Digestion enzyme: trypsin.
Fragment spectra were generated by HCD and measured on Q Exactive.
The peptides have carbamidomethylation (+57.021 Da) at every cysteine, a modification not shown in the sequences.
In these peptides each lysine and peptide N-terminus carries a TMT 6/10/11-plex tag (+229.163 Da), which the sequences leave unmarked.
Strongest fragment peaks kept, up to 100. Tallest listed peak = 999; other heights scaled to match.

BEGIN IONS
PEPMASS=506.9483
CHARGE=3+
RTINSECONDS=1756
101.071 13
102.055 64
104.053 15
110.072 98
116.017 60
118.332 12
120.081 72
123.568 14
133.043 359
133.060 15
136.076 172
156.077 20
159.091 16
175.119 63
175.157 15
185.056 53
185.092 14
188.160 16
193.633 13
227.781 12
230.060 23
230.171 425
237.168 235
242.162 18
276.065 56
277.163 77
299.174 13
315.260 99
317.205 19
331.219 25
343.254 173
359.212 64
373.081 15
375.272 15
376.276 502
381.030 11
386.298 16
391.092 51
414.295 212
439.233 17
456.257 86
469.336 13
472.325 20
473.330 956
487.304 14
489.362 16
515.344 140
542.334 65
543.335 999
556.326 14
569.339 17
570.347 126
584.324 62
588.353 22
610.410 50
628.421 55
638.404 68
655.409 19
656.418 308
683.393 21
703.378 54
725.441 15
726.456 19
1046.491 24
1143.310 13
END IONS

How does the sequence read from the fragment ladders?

At charge 3+, a precursor m/z of 506.9483 gives a neutral mass of 1517.823 Da.

y-ion ladder, read starting at the C-terminus, from H2O plus a proton (19.018):
y1 376.276: +357.258 = K(+229.16)
y2 473.330: +97.054 = P
y3 588.353: +115.023 = D
y4 703.378: +115.025 = D
Step from the final y ion to the whole peptide (MH+): 815.45 = unidentified residues

b ladder from the N-terminus, baseline proton = 1.007:
b1 343.254: +342.247 = L/I with the terminal +229.16
b2 414.295: +71.041 = A
b3 543.335: +129.040 = E
b4 656.418: +113.083 = L/I
b? 1046.491: +390.073 = unidentified residues
The gap from the last b ion to the whole peptide (MH+, less water) is 454.33, which corresponds to a gap, perhaps K(+229.16) + P

The complement of y 703.378 lies 160.04 from b 656.418: C(+57.02)

So the match is IAELCDDPK, and its mass works out to 1517.817 Da. Telling L from I takes more than these masses.

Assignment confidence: 0.99
Identified fragments: 376.276 (y(1) +K), 473.330 (y(2) +P), 237.168 (y(2) 2+), 588.353 (y(3) +D), 703.378 (y(4) +D), 343.254 (b(1) +I), 414.295 (b(2) +A), 543.335 (b(3) +E), 656.418 (b(4) +L), 1046.491 (b(7) +CDD), 570.347 (y(3)-H2O), 638.404 (b(4)-H2O), 315.260 (a(1)), 386.298 (a(2)), 515.344 (a(3)), 628.421 (a(4)), 276.065 (int CD), 391.092 (int CDD), 102.055 (imm. E), 133.043 (imm. C(cam)), 230.171 (tag ion)